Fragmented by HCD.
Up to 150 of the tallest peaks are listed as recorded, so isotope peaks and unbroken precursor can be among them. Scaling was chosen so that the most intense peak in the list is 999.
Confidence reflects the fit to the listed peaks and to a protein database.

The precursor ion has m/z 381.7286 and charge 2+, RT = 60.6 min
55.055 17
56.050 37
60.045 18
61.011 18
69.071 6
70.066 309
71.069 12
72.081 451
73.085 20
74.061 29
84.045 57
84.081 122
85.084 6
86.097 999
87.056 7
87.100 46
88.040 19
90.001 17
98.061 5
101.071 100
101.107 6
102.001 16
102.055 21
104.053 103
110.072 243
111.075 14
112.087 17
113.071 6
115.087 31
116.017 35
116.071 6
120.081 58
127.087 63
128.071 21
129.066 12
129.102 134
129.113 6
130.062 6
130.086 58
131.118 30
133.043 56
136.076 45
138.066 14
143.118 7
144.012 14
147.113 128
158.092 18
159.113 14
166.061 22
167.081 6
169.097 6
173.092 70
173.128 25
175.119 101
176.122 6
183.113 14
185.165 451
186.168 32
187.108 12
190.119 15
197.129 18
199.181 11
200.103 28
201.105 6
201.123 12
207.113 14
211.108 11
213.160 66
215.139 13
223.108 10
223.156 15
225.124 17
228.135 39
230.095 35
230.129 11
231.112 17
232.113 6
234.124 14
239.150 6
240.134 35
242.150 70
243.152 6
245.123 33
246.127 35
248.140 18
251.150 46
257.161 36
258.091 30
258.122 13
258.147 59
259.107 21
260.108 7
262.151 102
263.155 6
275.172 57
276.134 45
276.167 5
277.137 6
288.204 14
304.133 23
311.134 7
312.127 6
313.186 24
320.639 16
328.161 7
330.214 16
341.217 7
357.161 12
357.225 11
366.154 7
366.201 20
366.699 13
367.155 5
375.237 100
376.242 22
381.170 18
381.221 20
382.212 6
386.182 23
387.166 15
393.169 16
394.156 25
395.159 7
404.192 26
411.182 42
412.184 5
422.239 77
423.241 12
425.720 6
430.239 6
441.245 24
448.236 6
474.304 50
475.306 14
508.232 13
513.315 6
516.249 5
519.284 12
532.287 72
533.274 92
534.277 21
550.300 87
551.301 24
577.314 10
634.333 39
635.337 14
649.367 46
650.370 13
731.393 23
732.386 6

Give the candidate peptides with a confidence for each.
* IVAGFAGK | 99%

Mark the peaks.
72.081,immonium V
73.085,immonium V M+1
84.081,immonium K-NH3
85.084,immonium K-NH3 M+1
86.097,immonium L/I
87.100,immonium L/I M+1
101.071,internal AG-CO
101.107,immonium K
120.081,immonium F
129.066,internal AG
129.102,y1-H2O
130.086,y1-NH3
147.113,y1
185.165,a2
186.168,a2 M+1
187.108,y2-NH3
213.160,b2
228.135,internal VAG
240.134,y5++
257.161,y3-H2O
258.147,y3-NH3
275.172,y3
276.134,internal AGF
277.137,internal AGF M+1
341.217,b4
422.239,y4
423.241,y4 M+1
533.274,y6-NH3
534.277,y6-NH3 M+1
550.300,y6
551.301,y6 M+1
649.367,y7
650.370,y7 M+1

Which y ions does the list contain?
y1, y3, y4, y5, y6 and y7.

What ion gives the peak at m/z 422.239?
The signal at m/z 422.239 is annotated y4: the last 4 residues (FAGK), charge 1+.

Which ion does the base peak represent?
The peak at m/z 86.097 comes from immonium L/I, that is, the immonium ion of leucine or isoleucine.